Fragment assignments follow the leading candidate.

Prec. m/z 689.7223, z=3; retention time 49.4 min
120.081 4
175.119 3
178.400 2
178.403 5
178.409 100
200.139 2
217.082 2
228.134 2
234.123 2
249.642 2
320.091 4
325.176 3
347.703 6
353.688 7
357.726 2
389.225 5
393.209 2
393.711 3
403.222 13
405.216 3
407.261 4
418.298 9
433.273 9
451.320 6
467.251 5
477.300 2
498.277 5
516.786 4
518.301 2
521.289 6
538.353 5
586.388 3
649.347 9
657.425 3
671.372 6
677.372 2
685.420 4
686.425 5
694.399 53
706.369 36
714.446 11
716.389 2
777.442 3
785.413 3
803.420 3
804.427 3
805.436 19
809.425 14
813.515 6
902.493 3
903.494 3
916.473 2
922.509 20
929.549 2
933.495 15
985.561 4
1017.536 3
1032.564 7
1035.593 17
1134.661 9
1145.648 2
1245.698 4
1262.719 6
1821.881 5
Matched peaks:
mz,ion
175.119,y1
200.139,internal VQ-CO
228.134,internal VQ
249.642,y4^2+
347.703,y6^2+
405.216,y7^2+
498.277,y4
518.301,y9^2+
521.289,b2
649.347,b3
677.372,y6-NH3
694.399,y6
706.369,b4
777.442,a5
805.436,b5
809.425,y7
916.473,b6-NH3
922.509,y8
933.495,b6
1032.564,b7
1035.593,y9
1134.661,y10
1145.648,b8
1245.698,y11-NH3
1262.719,y11
Shortlist:
1. [+304.2071]-SEQGVQVILDPVHSVR (firm, 99%)
Elemental formula: C84[13C]7H152N24[15N]2O28
Matched intensity: 48%
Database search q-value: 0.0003
Residues the ladder does not order: S1-E2, P11-V12, H13-V15

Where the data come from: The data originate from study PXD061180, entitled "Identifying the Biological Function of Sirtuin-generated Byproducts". This one is from Homo sapiens. The proteins underwent trypsin digestion. Spectra from Orbitrap Fusion Lumos, fragmentation method HCD.